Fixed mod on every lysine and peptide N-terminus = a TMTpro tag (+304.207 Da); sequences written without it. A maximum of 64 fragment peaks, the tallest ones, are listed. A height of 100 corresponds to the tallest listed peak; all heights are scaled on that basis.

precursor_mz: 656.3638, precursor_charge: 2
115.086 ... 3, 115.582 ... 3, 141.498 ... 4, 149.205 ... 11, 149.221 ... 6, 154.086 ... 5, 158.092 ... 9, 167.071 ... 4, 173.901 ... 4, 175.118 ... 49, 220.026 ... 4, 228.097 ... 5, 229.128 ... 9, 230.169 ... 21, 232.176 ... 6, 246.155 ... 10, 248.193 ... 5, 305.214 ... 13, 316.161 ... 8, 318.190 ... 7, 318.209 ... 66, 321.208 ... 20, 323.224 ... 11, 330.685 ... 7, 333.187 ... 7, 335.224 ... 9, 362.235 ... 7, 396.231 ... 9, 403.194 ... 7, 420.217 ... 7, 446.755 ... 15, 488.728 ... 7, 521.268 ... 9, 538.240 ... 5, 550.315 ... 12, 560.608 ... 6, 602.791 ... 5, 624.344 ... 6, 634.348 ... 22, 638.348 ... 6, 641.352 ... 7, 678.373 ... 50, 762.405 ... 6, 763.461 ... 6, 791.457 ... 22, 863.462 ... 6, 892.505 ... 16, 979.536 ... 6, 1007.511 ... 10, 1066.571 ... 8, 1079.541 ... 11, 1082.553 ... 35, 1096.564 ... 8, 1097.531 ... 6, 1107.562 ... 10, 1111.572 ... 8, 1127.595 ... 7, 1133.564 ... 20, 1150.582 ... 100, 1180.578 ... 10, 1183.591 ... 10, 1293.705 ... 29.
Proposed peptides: {"GSTQLTSSAR": 0.99}
Chemical formula: C47[13C]7H95N15[15N]2O20; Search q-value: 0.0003; Order not fixed by the main ion series: none
Annotated peaks: 175.118 y1+; 246.155 y2+; 333.187 y3+; 420.217 y4+; 521.268 y5+; 634.348 y6+; 762.405 y7+; 863.462 y8+; 362.235 b1+; 550.315 b3+; 678.373 b4+; 791.457 b5+; 892.505 b6+; 979.536 b7+; 1066.571 b8+; 158.092 y1-NH3+; 229.128 y2-NH3+; 316.161 y3-NH3+; 403.194 y4-NH3+; 763.461 a5+; 305.214 whole tag

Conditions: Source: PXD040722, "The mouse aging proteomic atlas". This one is from Mus musculus. Sample conditions: strain: C57BL/6J; genotype: wild type; mixed in run: ages 6, 15, 24 and 30 months. Enzymatic digestion was performed using trypsin. Measurements were performed with Orbitrap Fusion Lumos as the instrument.